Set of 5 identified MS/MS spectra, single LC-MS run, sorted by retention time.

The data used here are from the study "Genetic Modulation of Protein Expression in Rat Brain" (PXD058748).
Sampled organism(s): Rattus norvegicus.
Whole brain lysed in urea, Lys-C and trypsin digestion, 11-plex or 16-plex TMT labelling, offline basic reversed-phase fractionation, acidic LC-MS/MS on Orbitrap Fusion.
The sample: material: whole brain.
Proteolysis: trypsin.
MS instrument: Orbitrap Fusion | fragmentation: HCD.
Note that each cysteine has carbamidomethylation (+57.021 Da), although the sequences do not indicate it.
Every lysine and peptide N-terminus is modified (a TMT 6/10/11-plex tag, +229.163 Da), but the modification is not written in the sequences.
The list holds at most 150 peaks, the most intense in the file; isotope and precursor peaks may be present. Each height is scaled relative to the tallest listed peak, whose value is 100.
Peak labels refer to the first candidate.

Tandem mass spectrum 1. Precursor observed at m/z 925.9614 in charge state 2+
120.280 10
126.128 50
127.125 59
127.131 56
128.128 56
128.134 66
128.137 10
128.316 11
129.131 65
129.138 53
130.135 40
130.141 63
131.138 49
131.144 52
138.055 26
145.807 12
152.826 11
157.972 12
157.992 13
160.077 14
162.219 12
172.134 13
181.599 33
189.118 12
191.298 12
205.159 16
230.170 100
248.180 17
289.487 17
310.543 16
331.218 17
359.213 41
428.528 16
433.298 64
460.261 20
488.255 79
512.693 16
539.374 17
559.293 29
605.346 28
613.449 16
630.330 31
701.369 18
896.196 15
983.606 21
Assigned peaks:
433.30,y2 +GK
605.35,y4 +GD
359.21,b1 +E
488.26,b2 +E
559.29,b3 +A
630.33,b4 +A
701.37,b5 +A
331.22,a1
460.26,a2
230.17,whole tag
126.13,reporter
127.13,reporter
127.13,reporter
128.13,reporter
128.13,reporter
128.14,reporter
129.13,reporter
129.14,reporter
130.14,reporter
130.14,reporter
131.14,reporter
131.14,reporter
ID: EEAAAGSGSAGEGDGK (probable, 90%)
Intensity explained: 74%; Cleavages seen: 7 of 15; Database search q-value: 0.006; Precursor neutral mass: 1849.908 Da

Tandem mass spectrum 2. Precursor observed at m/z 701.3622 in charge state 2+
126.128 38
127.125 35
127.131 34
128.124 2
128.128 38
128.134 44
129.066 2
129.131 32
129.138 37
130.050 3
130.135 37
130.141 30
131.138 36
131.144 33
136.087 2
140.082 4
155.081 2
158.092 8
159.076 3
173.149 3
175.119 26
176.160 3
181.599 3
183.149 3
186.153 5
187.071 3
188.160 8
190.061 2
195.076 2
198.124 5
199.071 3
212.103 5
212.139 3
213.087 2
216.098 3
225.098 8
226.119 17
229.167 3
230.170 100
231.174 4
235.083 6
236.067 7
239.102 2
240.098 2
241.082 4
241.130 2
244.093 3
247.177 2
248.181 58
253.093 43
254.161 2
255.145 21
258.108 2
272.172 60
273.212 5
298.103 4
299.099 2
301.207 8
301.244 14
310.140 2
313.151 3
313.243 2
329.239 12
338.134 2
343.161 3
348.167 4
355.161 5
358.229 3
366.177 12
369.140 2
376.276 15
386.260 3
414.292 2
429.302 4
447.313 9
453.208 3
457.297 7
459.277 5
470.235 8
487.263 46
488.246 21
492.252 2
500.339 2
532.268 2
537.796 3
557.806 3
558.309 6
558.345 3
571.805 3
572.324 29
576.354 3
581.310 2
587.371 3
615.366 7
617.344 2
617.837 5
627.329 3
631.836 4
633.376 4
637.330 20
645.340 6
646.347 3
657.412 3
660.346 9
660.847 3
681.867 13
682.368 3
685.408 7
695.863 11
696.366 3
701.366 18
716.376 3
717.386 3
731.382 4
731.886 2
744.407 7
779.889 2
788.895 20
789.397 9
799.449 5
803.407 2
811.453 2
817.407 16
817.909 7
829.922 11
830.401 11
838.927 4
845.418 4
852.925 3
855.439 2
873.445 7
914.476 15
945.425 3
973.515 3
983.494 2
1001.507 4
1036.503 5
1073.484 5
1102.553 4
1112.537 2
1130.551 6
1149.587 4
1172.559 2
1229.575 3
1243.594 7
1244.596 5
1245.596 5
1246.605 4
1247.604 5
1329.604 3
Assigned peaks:
175.12,y1 +R
272.17,y2 +P
488.25,y4 +SE
830.40,y7 +IND
945.43,y8 +D
1073.48,y9 +Q
329.24,b1 +V
457.30,b2 +Q
572.32,b3 +D
685.41,b4 +I
799.45,b5 +N
914.48,b6 +D
1001.51,b7 +S
1130.55,b8 +E
158.09,y1-NH3
254.16,y2-H2O
255.15,y2-NH3
470.24,y4-H2O
983.49,b7-H2O
1112.54,b8-H2O
301.24,a1
429.30,a2
657.41,a4
973.52,a7
1102.55,a8
701.37,precursor²⁺
343.16,internal DIN
230.17,whole tag
126.13,reporter
127.13,reporter
127.13,reporter
128.12,reporter
128.13,reporter
128.13,reporter
129.13,reporter
129.14,reporter
130.14,reporter
130.14,reporter
131.14,reporter
131.14,reporter
231.17,whole tag isotope
ID: VQDINDSEPR (confident, 99%)
Intensity explained: 55%; Cleavages seen: 9 of 9; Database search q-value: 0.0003; Precursor neutral mass: 1400.710 Da

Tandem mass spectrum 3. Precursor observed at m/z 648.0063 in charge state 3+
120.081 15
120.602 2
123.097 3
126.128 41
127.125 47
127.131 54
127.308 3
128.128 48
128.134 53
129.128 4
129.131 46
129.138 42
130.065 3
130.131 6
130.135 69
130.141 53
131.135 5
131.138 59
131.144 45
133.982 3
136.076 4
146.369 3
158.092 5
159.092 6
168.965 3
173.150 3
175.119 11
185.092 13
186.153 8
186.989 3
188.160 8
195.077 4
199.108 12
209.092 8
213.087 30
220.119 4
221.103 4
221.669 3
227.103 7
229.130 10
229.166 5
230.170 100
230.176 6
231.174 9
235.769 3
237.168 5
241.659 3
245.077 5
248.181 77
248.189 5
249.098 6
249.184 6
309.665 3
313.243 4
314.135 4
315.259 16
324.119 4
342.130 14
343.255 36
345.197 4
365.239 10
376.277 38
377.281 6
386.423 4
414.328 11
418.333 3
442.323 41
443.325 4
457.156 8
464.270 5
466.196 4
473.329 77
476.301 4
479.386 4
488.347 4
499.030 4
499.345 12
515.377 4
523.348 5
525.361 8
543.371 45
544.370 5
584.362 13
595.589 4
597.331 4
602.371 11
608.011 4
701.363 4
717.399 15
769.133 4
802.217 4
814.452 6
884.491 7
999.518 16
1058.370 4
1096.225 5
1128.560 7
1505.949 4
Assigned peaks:
376.28,y1 +K
473.33,y2 +P
237.17,y2²⁺
602.37,y3 +E
717.40,y4 +D
814.45,y5 +P
343.26,b1 +L
442.32,b2 +V
543.37,b3 +T
884.49,b6 +PED
999.52,b7 +D
1128.56,b8 +E
584.36,y3-H2O
525.36,b3-H2O
315.26,a1
414.33,a2
515.38,a3
185.09,internal PD-CO
199.11,internal TP
209.09,internal PE-H2O
213.09,internal PD
227.10,internal PE
245.08,internal ED
324.12,internal PED-H2O
342.13,internal PED
457.16,internal PEDD
230.17,whole tag
126.13,reporter
127.13,reporter
127.13,reporter
128.13,reporter
128.13,reporter
129.13,reporter
129.13,reporter
129.14,reporter
130.13,reporter
130.14,reporter
130.14,reporter
131.14,reporter
131.14,reporter
131.14,reporter
231.17,whole tag isotope
377.28,y1 isotope
443.33,b2 isotope
544.37,b3 isotope
ID: LVTPEDDEPDEPK (confident, 99%)
Intensity explained: 78%; Cleavages seen: 10 of 12; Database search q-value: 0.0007; Precursor neutral mass: 1940.997 Da

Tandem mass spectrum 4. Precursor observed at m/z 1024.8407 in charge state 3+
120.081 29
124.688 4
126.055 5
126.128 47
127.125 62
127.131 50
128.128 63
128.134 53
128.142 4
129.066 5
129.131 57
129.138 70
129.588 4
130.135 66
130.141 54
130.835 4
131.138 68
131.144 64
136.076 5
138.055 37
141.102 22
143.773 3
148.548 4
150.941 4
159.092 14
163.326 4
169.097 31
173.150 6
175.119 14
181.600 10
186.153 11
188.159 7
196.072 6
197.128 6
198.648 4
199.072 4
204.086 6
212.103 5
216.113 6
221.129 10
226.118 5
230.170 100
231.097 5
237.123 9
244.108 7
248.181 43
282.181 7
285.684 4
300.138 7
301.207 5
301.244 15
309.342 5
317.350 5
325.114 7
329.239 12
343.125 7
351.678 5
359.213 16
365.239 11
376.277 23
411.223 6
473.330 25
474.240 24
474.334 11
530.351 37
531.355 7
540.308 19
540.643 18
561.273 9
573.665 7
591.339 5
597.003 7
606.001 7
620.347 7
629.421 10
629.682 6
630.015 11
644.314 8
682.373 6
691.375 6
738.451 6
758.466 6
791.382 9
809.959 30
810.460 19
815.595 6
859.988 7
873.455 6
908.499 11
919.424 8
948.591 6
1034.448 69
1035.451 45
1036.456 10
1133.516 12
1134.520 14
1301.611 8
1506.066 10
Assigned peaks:
376.28,y1 +K
473.33,y2 +P
530.35,y3 +G
629.42,y4 +V
758.47,y5 +E
359.21,b1 +E
474.24,b2 +D
561.27,b3 +S
919.42,b6 +TQE
1034.45,b7 +D
1133.52,b8 +V
1301.61,b10 +PA
644.31,b4-H2O
282.18,internal PAL
300.14,internal PAM
411.22,internal PALE
230.17,whole tag
126.13,reporter
127.13,reporter
127.13,reporter
128.13,reporter
128.13,reporter
128.14,reporter
129.13,reporter
129.14,reporter
130.14,reporter
130.14,reporter
131.14,reporter
131.14,reporter
474.33,y2 isotope
531.36,y3 isotope
1035.45,b7 isotope
1036.46,b7 2nd isotope
1134.52,b8 isotope
ID: EDSTQEDVPAMPALENAGTEEVGPK (confident, 99%)
Intensity explained: 64%; Cleavages seen: 12 of 24; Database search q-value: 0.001; Precursor neutral mass: 3071.500 Da

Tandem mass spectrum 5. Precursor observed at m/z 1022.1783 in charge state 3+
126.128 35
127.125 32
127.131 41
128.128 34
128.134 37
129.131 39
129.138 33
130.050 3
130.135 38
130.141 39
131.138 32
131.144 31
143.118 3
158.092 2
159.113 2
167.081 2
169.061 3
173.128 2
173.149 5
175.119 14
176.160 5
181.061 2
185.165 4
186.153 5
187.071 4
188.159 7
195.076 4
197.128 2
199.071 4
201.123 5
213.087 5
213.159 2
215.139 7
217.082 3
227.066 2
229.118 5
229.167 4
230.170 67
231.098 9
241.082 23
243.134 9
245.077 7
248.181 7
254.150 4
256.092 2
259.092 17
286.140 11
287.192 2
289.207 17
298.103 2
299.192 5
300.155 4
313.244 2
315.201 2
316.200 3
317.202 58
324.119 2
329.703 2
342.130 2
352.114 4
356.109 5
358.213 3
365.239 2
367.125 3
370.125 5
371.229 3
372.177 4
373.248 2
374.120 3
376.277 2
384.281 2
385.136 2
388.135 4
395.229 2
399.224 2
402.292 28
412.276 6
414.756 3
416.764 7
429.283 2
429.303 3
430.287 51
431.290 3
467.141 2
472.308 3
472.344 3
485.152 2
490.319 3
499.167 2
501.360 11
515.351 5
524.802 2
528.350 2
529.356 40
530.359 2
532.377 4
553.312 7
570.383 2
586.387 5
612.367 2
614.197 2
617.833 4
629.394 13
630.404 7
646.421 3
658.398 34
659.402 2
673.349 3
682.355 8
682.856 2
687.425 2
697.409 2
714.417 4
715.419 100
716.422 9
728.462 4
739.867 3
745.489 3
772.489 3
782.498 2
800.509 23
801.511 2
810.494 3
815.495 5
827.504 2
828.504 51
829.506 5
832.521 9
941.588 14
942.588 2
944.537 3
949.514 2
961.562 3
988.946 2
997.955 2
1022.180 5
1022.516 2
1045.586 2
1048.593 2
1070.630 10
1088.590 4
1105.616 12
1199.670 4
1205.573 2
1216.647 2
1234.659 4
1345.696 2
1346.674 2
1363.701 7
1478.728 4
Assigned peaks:
175.12,y1 +R
532.38,y2 +K
646.42,y3 +N
745.49,y4 +V
373.25,y4²⁺
832.52,y5 +S
416.76,y5²⁺
961.56,y6 +E
1048.59,y7 +S
524.80,y7²⁺
1105.62,y8 +G
553.31,y8²⁺
1234.66,y9 +E
617.83,y9²⁺
1363.70,y10 +E
682.36,y10²⁺
1478.73,y11 +D
739.87,y11²⁺
997.96,y15²⁺
317.20,b1 +S
430.29,b2 +I
529.36,b3 +V
658.40,b4 +E
715.42,b5 +G
828.50,b6 +I
941.59,b7 +I
1070.63,b8 +E
1199.67,b9 +E
158.09,y1-NH3
515.35,y2-NH3
629.39,y3-NH3
315.20,y3-NH3²⁺
728.46,y4-NH3
815.50,y5-NH3
944.54,y6-NH3
1088.59,y8-NH3
1216.65,y9-H2O
1345.70,y10-H2O
1346.67,y10-NH3
673.35,y10-H2O²⁺
988.95,y15-H2O²⁺
412.28,b2-H2O
697.41,b5-H2O
810.49,b6-H2O
289.21,a1
402.29,a2
501.36,a3
630.40,a4
687.43,a5
800.51,a6
1022.18,precursor³⁺
169.06,internal EG-H2O
185.17,internal IV-CO
187.07,internal EG
199.07,internal SE-H2O
201.12,internal VE-CO
213.16,internal IV
215.14,internal IE-CO
217.08,internal SE
227.07,internal ED-H2O
229.12,internal VE
231.10,internal EE-CO
241.08,internal EE-H2O
243.13,internal IE
245.08,internal ED
259.09,internal EE
286.14,internal VEG
300.16,internal EGI
356.11,internal EED-H2O
370.13,internal EEE-H2O
372.18,internal IEE
374.12,internal EED
388.14,internal EEE
399.22,internal IVEG
472.31,internal NK
230.17,whole tag
126.13,reporter
127.13,reporter
127.13,reporter
128.13,reporter
128.13,reporter
129.13,reporter
129.14,reporter
130.14,reporter
130.14,reporter
131.14,reporter
131.14,reporter
431.29,b2 isotope
530.36,b3 isotope
659.40,b4 isotope
682.86,y10²⁺ isotope
716.42,b5 isotope
801.51,a6 isotope
829.51,b6 isotope
942.59,b7 isotope
1022.52,precursor³⁺ isotope
ID: SIVEGIIEEEEEDEEGSESVNKR (confident, 99%)
Intensity explained: 89%; Cleavages seen: 20 of 22; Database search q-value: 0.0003; Precursor neutral mass: 3063.513 Da